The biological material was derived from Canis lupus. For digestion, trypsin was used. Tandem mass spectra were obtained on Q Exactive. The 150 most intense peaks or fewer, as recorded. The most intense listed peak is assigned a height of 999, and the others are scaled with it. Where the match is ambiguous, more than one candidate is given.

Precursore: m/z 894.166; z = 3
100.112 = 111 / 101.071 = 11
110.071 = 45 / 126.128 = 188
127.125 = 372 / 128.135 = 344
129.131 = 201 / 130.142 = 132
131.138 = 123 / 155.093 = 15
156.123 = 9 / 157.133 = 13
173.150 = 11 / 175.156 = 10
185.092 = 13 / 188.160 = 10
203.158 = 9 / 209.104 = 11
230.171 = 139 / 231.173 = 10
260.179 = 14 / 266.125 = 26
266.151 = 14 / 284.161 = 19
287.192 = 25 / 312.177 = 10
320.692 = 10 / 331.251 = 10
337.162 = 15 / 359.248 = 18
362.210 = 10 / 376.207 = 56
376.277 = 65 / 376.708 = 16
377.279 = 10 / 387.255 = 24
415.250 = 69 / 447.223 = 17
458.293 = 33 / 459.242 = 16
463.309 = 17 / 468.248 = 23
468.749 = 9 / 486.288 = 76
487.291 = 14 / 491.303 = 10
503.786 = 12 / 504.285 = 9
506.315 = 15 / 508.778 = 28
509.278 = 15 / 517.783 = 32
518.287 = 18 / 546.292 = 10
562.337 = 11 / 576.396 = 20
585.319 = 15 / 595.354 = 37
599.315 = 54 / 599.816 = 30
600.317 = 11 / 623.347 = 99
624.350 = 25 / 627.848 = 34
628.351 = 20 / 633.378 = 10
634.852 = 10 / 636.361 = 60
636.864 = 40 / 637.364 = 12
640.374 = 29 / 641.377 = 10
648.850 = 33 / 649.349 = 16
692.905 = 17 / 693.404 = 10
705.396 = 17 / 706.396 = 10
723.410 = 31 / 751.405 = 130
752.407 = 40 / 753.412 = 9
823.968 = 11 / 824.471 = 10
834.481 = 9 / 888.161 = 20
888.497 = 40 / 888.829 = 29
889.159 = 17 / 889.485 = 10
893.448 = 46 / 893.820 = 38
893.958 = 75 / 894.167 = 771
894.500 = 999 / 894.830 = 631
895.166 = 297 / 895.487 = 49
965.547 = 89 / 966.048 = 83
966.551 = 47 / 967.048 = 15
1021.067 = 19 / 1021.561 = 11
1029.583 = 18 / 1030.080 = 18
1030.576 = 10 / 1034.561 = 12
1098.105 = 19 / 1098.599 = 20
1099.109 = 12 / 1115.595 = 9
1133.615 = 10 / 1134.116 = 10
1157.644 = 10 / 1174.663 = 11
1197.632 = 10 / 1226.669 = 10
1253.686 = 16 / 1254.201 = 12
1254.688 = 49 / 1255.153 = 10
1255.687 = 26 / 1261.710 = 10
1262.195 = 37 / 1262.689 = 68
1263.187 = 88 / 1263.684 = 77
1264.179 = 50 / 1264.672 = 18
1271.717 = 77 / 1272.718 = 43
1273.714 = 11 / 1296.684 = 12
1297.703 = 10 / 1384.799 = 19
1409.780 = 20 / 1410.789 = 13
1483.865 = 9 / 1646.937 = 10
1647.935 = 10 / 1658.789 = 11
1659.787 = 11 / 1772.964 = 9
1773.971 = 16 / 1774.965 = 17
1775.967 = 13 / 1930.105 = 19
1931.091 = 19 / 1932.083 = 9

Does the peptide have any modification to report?
Yes, it is modified: a TMT 6/10/11-plex tag on the N-terminus and a TMT 6/10/11-plex tag on K20.

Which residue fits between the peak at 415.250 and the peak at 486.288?
Between the peaks lies a gap of 71.038, matching alanine (A), for which the residue mass is 71.037.

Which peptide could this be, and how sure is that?
#1 [+229.1629]-GQAHQPSVYVLPPSREELSK[+229.1629] | 99%

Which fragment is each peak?
101.07 [imm(Q)]; 110.07 [imm(H)]; 126.13 [tag reporter]; 127.13 [tag reporter]; 128.14 [tag reporter]; 129.13 [tag reporter]; 130.14 [tag reporter]; 131.14 [tag reporter]; 185.09 [internal PS]; 209.10 [internal AH]; 230.17 [cleaved tag]; 231.17 [cleaved tag iso1]; 266.13 [internal HQ]; 266.15 [internal PSV-H2O]; 284.16 [internal PSV]; 287.19 [b1]; 312.18 [b4 2+]; 337.16 [internal QAH]; 359.25 [y1-NH3]; 362.21 [internal VYV]; 376.21 [b5 2+]; 376.28 [y1]; 376.71 [b5 2+ iso1]; 377.28 [y1 iso1]; 387.26 [a2]; 415.25 [b2]; 447.22 [internal PSVY]; 458.29 [a3]; 459.24 [b7-H2O 2+]; 463.31 [y2]; 468.25 [b7 2+]; 468.75 [b7 2+ iso1]; 486.29 [b3]; 487.29 [b3 iso1]; 508.78 [b8-H2O 2+]; 509.28 [b8-H2O 2+ iso1]; 517.78 [b8 2+]; 518.29 [b8 2+ iso1]; 546.29 [internal PSVYV]; 576.40 [y3]; 595.35 [a4]; 599.32 [b9 2+]; 599.82 [b9 2+ iso1]; 600.32 [b9 2+ iso2]; 623.35 [b4]; 624.35 [b4 iso1]; 627.85 [y9-NH3 2+]; 628.35 [y9-NH3 2+ iso1]; 636.36 [y9 2+]; 636.86 [y9 2+ iso1]; 637.36 [y9 2+ iso2]; 648.85 [b10 2+]; 649.35 [b10 2+ iso1]; 692.91 [y10 2+]; 693.40 [y10 2+ iso1]; 705.40 [b11 2+]; 723.41 [a5]; 751.41 [b5]; 752.41 [b5 iso1]; 753.41 [b5 iso2]; 823.97 [y12 2+]; 824.47 [y12 2+ iso1]; 834.48 [y5]; 888.16 [p-H2O 3+]; 888.50 [p-NH3 3+]; 888.83 [p-NH3 3+ iso1]; 889.16 [p-NH3 3+ iso2]; 894.17 [p 3+]; 894.50 [p 3+ iso1]; 894.83 [p 3+ iso2]; 895.17 [p 3+ iso3]; 965.55 [y15 2+]; 966.05 [y15 2+ iso1]; 966.55 [y15 2+ iso2]; 967.05 [y15 2+ iso3]; 1021.07 [y16-NH3 2+]; 1021.56 [y16-NH3 2+ iso1]; 1029.58 [y16 2+]; 1030.08 [y16 2+ iso1]; 1030.58 [y16 2+ iso2]; 1034.56 [b8]; 1098.11 [y17 2+]; 1098.60 [y17 2+ iso1]; 1099.11 [y17 2+ iso2]; 1133.62 [y18 2+]; 1134.12 [y18 2+ iso1]; 1157.64 [y8-NH3]; 1174.66 [y8]; 1197.63 [b9]; 1254.69 [y9-NH3]; 1255.69 [y9-NH3 iso1]; 1271.72 [y9]; 1272.72 [y9 iso1]; 1273.71 [y9 iso2]; 1296.68 [b10]; 1384.80 [y10]; 1409.78 [b11]; 1410.79 [b11 iso1]; 1483.87 [y11]; 1646.94 [y12]; 1647.94 [y12 iso1]; 1930.11 [y15]

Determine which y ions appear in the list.
y1, y2, y3, y5, y8, y9, y10, y11, y12, y15, y16, y17 and y18.

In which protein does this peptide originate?
Ig-like domain-containing protein (A0A8C0M9A5), residues 424 to 443 (other genes whose proteins hold it: 11).

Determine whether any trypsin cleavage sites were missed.
1 in total, after R15.

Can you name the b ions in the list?
b1, b2, b3, b4, b5, b7, b8, b9, b10 and b11.